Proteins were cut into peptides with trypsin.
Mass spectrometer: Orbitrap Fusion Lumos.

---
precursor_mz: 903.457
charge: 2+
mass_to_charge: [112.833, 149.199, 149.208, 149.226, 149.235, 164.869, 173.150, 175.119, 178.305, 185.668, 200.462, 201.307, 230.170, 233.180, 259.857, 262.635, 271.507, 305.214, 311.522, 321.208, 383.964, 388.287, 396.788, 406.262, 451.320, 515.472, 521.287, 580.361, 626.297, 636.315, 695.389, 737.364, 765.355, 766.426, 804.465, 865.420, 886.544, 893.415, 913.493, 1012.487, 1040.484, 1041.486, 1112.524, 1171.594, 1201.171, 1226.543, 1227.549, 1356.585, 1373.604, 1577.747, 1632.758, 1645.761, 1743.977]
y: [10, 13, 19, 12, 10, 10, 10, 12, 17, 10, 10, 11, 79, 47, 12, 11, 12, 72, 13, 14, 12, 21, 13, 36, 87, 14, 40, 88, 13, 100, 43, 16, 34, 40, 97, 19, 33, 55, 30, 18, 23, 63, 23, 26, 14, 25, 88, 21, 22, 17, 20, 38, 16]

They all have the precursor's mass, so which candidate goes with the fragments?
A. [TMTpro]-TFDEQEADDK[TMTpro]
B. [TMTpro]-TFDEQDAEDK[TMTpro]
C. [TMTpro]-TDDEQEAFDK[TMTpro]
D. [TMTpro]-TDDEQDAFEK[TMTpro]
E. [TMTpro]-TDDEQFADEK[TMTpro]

Answer: E

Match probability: 0.99
Marked peaks: 305.214 is cleaved tag | 406.262 is b1 | 451.320 is y1 | 521.287 is b2 | 580.361 is y2 | 636.315 is b3 | 695.389 is y3 | 737.364 is a4 | 765.355 is b4 | 766.426 is y4 | 865.420 is a5 | 893.415 is b5 | 913.493 is y5 | 1012.487 is a6 | 1040.484 is b6 | 1226.543 is b8